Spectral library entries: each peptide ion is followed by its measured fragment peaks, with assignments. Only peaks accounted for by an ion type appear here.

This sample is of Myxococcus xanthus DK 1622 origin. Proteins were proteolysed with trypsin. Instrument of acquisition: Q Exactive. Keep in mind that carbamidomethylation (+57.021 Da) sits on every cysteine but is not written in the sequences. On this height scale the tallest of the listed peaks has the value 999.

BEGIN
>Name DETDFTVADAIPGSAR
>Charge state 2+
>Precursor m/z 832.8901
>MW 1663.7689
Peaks
120.081 <185> [imm F]
175.119 <163> [y1]
217.081 <234> [a2]
242.114 <23> [int. PGS]
245.077 <293> [b2]
249.124 <25> [int. FT]
263.104 <24> [int. DF]
313.152 <26> [int. PGSA]
328.113 <71> [b3-H2O]
346.128 <88> [b3]
364.150 <25> [int. TDF]
443.140 <84> [b4-H2O]
461.153 <110> [b4]
470.235 <122> [y5-NH3]
487.262 <999> [y5]
590.212 <22> [b5-H2O]
600.343 <122> [y6]
608.220 <37> [b5]
671.382 <280> [y7]
691.260 <64> [b6-H2O]
709.270 <38> [b6]
786.411 <309> [y8]
790.328 <39> [b7-H2O]
857.446 <579> [y9]
956.518 <303> [y10]
1057.568 <319> [y11]
1204.627 <108> [y12]
1319.664 <74> [y13]
1403.668 <65> [y14-NH3]
END
Match confidence: near certain

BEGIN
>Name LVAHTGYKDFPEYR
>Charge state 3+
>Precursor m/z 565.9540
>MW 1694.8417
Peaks
120.081 <376> [imm F]
136.076 <191> [imm Y]
175.119 <680> [y1]
185.165 <999> [a2]
213.159 <310> [b2]
282.642 <226> [y4++]
310.151 <120> [int. AHT]
338.182 <675> [y2]
467.224 <152> [y3]
564.278 <864> [y4]
638.302 <142> [y10++]
697.831 <101> [y11-H2O++]
698.334 <104> [y11-H2O++ 13C]
706.836 <135> [y11++]
711.345 <693> [y5]
733.348 <111> [y12-H2O++]
742.351 <254> [y12++]
826.372 <386> [y6]
954.470 <105> [y7]
1174.545 <214> [y9]
1275.598 <231> [y10]
END
Match confidence: near certain

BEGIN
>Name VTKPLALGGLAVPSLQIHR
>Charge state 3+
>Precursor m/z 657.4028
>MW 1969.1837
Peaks
173.129 <46> [a2]
175.119 <231> [y1]
201.123 <53> [b2]
282.181 <72> [int. PLA]
425.749 <308> [y7++]
553.320 <44> [y4]
666.403 <54> [y5]
753.438 <110> [y6]
833.462 <48> [y7-NH3]
837.521 <130> [b9]
850.489 <999> [y7]
949.554 <73> [y8]
1020.601 <69> [y9]
1021.638 <162> [b11]
END
Match confidence: near certain

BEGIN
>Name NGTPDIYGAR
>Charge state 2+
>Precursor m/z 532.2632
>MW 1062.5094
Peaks
74.061 <677> [imm T]
86.097 <443> [imm L/I]
87.056 <86> [a1]
88.040 <118> [imm D]
112.087 <52> [imm R-NH3]
136.076 <260> [imm Y]
144.077 <63> [a2]
155.045 <58> [b2-NH3]
158.093 <53> [y1-NH3]
159.077 <120> [int. GT]
172.072 <321> [b2]
175.119 <302> [y1]
185.092 <51> [int. PD-CO]
213.087 <189> [int. PD]
255.109 <164> [b3-H2O]
256.092 <197> [b3-NH3]
273.119 <249> [b3]
303.178 <111> [y3]
326.171 <79> [int. PDI]
396.206 <220> [y7++]
437.725 <71> [y8-H2O++]
466.241 <276> [y4]
579.326 <398> [y5]
694.350 <174> [y6]
791.405 <999> [y7]
END
Match confidence: near certain